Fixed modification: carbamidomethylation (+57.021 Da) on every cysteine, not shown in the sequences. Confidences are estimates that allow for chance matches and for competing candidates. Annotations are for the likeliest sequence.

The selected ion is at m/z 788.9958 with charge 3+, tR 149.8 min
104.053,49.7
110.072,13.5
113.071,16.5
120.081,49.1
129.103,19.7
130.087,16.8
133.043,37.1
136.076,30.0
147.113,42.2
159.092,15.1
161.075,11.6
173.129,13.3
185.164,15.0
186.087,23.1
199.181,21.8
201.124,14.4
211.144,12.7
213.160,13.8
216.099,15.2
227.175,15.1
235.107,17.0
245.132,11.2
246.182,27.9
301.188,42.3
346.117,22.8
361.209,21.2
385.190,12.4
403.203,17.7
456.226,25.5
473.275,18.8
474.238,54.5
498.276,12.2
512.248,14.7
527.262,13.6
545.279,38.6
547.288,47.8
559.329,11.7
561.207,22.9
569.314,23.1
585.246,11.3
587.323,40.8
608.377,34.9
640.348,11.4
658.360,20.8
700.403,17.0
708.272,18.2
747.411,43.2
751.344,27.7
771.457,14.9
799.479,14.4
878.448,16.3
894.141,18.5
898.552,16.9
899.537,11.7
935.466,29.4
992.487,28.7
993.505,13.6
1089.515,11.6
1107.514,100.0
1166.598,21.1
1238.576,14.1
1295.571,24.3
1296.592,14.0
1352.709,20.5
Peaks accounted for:
147.113  y1
246.182  y2
361.209  y3
547.288  y4
747.411  y6
878.448  y7
935.466  y8
992.487  y9
1107.514  y10
1295.571  y12
186.087  b2
346.117  b3
561.207  b5
708.272  b6
129.103  y1-H2O
130.087  y1-NH3
1089.515  y10-H2O
173.129  internal SI-CO
201.124  internal SI
216.099  internal SQ
104.053  immonium M
120.081  immonium F
133.043  immonium C(cam)
159.092  immonium W
Candidate: ANCSQFCTTGMDGGMSIWDVK
Reliability: 99%
Other candidates: -
Modifications: only the fixed ones; Monoisotopic mass: 2363.9643 Da; Error: +0.5 ppm; Share of listed intensity explained: 47%; Cleavages seen: 14 of 20; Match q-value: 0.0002; Measured neutral mass: 2363.966 Da

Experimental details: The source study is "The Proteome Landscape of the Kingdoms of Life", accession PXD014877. Recorded for this sample: organism: Gallus gallus; fraction: high-pH fraction 7. The protease here was trypsin. MS/MS on Q Exactive, fragmentation by HCD.